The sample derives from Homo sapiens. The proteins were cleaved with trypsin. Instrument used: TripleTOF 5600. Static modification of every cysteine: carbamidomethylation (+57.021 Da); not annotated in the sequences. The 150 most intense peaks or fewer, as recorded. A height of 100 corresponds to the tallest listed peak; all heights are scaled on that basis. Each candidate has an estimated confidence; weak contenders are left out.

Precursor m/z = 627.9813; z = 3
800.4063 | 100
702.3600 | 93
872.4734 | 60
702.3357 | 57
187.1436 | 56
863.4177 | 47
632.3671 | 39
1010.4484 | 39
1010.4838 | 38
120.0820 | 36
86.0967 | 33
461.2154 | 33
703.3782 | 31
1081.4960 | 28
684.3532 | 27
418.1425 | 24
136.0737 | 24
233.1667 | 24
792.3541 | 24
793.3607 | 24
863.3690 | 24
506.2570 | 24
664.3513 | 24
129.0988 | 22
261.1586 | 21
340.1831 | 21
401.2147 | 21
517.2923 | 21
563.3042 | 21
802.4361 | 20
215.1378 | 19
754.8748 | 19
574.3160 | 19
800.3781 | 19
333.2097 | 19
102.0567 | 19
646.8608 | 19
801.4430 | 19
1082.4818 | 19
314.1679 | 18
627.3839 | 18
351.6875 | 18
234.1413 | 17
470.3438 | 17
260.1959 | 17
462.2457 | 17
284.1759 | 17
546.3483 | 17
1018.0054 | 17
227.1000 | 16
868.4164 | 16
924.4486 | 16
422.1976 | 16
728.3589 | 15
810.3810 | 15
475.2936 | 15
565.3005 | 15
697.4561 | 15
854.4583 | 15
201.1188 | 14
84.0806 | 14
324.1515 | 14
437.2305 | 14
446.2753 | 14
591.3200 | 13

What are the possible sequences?
HPPELQVAFADCAADIK [high]

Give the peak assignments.
b6 = 702.3600; b8 = 872.4734; y9 = 1010.4484; imm F = 120.0820; imm L/I = 86.0967; b4 = 461.2154; y10 = 1081.4960; b6-H2O = 684.3532; y7 = 792.3541; y7 isotope = 793.3607; internal PEL = 340.1831; b7^2 = 401.2147; y5 = 517.2923; b6^2 = 351.6875; y2 = 260.1959; b16^2 = 868.4164; internal PPELQ = 565.3005; b8-H2O = 854.4583; imm K-NH3 = 84.0806

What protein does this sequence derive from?
Small ribosomal subunit protein mS39 (PTCD3, Q96EY7), residues 540 to 556.